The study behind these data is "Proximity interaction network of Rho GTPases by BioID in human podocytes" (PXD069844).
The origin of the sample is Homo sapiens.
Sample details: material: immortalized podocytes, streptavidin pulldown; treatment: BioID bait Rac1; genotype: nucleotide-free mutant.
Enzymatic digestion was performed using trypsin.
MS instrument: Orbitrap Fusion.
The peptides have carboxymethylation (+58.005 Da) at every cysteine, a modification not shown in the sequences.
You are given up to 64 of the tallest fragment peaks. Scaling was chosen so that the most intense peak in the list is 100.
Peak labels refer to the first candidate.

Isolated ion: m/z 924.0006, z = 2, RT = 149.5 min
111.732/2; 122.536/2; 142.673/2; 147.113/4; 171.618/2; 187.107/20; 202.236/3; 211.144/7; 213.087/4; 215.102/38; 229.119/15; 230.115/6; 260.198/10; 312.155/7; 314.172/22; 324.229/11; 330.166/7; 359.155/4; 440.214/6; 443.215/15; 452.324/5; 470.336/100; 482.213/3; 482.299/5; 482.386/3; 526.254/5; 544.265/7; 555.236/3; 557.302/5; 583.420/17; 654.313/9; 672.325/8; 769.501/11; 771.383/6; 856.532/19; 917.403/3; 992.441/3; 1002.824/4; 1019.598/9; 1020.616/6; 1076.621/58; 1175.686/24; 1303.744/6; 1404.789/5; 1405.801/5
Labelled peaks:
y1	147.113
y2	260.198
y4	470.336
y5	583.420
y6	769.501
y7	856.532
y8	1019.598
y9	1076.621
y10	1175.686
y11	1303.744
y12	1404.789
b2	215.102
b3	314.172
b4	443.215
b5	544.265
b6	672.325
b7	771.383
y4-H2O	452.324
b5-H2O	526.254
b6-H2O	654.313
a2	187.107
int LP	211.144
int VE	229.119
int TQ	230.115
int VET-H2O	312.155
int LPL	324.229
int VET	330.166
int ETQ	359.155
y12 isotope	1405.801
Possible identities:
  DVVETQVGYSWLPLLK, 99%
Precursor mass error: -0.5 ppm; Share of listed intensity explained: 89%; Backbone bonds with an ion: 13 of 15; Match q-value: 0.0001; Protein: Dedicator of cytokinesis protein 9 (DOCK9, Q9BZ29); Observed mass: 1845.987 Da; Order not fixed by the main ion series: D1-V2, P13-L14